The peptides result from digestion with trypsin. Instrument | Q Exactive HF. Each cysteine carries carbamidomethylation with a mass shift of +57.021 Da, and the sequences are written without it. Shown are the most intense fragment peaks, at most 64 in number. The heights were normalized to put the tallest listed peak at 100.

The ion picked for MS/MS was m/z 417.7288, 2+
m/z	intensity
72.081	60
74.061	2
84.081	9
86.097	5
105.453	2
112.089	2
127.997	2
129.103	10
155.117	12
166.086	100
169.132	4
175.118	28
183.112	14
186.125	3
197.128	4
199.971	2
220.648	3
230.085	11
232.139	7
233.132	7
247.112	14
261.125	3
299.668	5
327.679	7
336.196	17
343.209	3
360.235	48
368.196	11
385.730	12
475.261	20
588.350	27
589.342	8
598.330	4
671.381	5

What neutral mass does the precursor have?
833.443 Da, from (m/z − 1.00728) × 2.

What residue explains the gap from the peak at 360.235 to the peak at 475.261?
The gap equals 115.026 and corresponds to aspartate (D), which has a residue mass of 115.027.

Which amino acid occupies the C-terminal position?
R = arginine.

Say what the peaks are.
72.08 [V immonium] | 84.08 [K-NH3 immonium] | 86.10 [L/I immonium] | 175.12 [y1] | 183.11 [b2-CH4SO] | 186.13 [int GK] | 233.13 [int M(ox)L-CO] | 247.11 [b2] | 261.13 [int M(ox)L] | 336.20 [y6-CH4SO^2+] | 343.21 [y3-NH3] | 360.24 [y3] | 368.20 [y6^2+] | 385.73 [p-CH4SO^2+] | 475.26 [y4] | 588.35 [y5] | 671.38 [y6-CH4SO]

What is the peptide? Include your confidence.
#1 VM(ox)LDGKR (prob. 99%)